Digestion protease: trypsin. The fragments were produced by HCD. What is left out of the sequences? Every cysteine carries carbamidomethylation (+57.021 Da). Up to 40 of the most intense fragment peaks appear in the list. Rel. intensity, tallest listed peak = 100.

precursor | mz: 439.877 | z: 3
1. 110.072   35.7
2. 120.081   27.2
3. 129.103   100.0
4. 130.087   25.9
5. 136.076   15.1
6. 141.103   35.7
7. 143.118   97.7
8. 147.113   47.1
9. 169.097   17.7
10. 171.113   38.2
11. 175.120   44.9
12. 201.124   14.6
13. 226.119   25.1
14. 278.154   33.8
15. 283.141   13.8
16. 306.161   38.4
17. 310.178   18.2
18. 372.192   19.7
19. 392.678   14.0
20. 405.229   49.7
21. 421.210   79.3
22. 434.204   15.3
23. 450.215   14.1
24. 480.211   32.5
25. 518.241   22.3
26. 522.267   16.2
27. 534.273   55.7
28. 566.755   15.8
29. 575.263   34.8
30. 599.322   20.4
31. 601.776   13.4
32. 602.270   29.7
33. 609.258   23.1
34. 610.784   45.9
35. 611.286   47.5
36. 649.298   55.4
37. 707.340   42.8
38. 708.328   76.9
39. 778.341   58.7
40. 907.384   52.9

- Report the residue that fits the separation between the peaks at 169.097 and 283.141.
  That is a gap of 114.044, so it matches asparagine (N) (residue mass 114.043).

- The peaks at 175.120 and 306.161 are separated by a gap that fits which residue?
  The gap equals 131.041 and corresponds to methionine (M), which has a residue mass of 131.040.

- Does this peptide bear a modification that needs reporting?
  Yes, this peptide has deamidation on Q5.

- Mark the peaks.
  y1 +R = 175.120 | y2 +M = 306.161 | y3 +V = 405.229 | y4 +E = 534.273 | y5 +D = 649.298 | y6 +E = 778.341 | y7 +Q[+0.9840] = 907.384 | y8^2+ +K = 518.241 | y9^2+ +N = 575.263 | y10^2+ +A = 610.784 | b2 +PA = 169.097 | b3 +N = 283.141 | b7^2+ = 392.678 | y9-NH3^2+ = 566.755 | y10-H2O^2+ = 601.776 | y10-NH3^2+ = 602.270 | b5-H2O = 522.267 | a2 = 141.103 | parent-NH3^3+ = 434.204 | y10^2+ M+1 = 611.286

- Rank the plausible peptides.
  PANKQ[+0.9840]EDEVMR
Confidence in the match: 99%
Lower-ranked matches: nothing close

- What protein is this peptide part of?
  Actin-related protein 2/3 complex subunit 3 (ARPC3, O15145), residues 120 to 130.

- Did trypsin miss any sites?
  Uncut after K4; total 1.

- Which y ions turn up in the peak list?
  y1, y2, y3, y4, y5, y6, y7, y8, y9 and y10.

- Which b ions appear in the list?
  b2, b3 and b7.